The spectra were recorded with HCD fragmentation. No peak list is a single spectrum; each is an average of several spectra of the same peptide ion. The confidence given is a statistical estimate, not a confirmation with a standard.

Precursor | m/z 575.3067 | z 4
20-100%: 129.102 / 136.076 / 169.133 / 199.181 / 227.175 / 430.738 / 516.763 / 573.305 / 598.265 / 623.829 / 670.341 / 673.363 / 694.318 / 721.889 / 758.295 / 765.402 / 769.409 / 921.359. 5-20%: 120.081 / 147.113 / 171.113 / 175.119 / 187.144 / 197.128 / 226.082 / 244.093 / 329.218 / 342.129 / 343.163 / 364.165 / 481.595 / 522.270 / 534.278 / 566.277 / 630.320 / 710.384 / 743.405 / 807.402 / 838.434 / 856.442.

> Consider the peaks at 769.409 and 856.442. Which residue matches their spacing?
The match is serine (S): gap 87.033, residue mass 87.032.

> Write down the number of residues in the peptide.
The peptide has 21 residues.

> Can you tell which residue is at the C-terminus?
Arginine, R.

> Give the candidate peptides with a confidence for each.
KVTPDEVSPVTLGDNLTSNRR (99%)

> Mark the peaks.
175.119 = y1 | 430.738 = y7^2+ | 516.763 = y9^2+ | 573.305 = y10^2+ | 623.829 = y11^2+ | 673.363 = y12^2+ | 721.889 = y13^2+ | 481.595 = y13^3+ | 765.402 = y14^2+ | 329.218 = b3 | 670.341 = b6 | 769.409 = b7 | 856.442 = b8 | 838.434 = b8-H2O | 169.133 = int(PV-CO) | 171.113 = int(LG) | 197.128 = int(PV) | 342.129 = int(PDE) | 343.163 = int(DNL)